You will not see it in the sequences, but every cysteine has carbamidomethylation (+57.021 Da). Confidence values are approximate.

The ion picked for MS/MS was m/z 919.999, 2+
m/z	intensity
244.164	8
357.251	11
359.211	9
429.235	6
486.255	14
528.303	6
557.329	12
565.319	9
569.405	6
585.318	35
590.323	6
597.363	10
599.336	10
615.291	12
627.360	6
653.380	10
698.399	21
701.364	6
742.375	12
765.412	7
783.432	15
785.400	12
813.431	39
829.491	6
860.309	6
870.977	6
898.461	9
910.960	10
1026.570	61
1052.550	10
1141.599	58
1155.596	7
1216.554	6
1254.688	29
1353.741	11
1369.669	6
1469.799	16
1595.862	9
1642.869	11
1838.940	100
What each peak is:
- 244.164: y2
- 357.251: y3
- 569.405: y5
- 1026.570: y10
- 1141.599: y11
- 1254.688: y12
- 1353.741: y13
- 486.255: b5
- 585.318: b6
- 698.399: b7
- 813.431: b8
- 1155.596: b12
- 1369.669: b14
- 1595.862: b16
- 557.329: a6
- 429.235: int. TDVL
Peptide: VVATDVLDPTGSDVLIPK, 99%
Mods: none
Calculated mass: 1838.0037 Da
Matched intensity: 52%
Cleavages seen: 9 of 17
Precursor neutral mass: 1837.983 Da
Order not shown by the fragments: V1-D5, P9-S12, P17-K18

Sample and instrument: The sample was digested using trypsin. The instrument used was timsTOF Pro.